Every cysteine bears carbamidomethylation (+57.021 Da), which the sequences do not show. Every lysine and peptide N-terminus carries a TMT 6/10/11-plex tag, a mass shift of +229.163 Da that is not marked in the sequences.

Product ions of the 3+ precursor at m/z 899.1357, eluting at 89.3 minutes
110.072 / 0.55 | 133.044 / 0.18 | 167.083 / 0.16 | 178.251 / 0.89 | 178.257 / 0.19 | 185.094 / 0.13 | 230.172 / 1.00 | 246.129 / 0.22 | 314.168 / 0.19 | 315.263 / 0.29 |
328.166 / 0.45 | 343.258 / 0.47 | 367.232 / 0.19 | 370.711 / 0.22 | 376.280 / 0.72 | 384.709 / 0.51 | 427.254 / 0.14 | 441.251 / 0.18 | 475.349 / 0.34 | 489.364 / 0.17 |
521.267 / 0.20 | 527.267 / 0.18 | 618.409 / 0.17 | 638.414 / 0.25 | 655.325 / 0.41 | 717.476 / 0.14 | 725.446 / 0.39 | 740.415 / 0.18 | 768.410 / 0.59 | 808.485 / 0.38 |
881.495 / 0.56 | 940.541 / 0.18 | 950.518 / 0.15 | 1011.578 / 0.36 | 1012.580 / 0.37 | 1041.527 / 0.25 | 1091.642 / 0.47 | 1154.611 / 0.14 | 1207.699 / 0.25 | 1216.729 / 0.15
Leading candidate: HCQLICIEEGAPSVM(+15.99)SYVK
How sure: firm, 99%
Theoretical neutral mass: 2694.3585 Da
Mass error: +9.9 ppm
Neutral mass: 2694.385 Da
Peak identities: {"imm(H)": 110.07, "imm(C(cam))": 133.04, "PS-H2O internal": 167.08, "PS internal": 185.09, "whole tag": 230.17, "b3 2+": 328.17, "b1": 367.23, "y1": 376.28, "b4 2+": 384.71, "b5 2+": 441.25, "y2": 475.35, "b6 2+": 521.27, "b2": 527.27, "y3": 638.41, "b3": 655.33, "y4": 725.45, "a4": 740.42, "b4": 768.41, "y5-CH4SO": 808.49, "b5": 881.50, "b6": 1041.53, "y8-CH4SO": 1091.64, "b7": 1154.61}

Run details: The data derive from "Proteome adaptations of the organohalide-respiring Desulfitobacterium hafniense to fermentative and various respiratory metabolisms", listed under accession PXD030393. In terms of species, the sample is from Desulfitobacterium hafniense DCB-2. The enzyme used for digestion was trypsin. MS/MS on Orbitrap Fusion Lumos, fragmentation by HCD.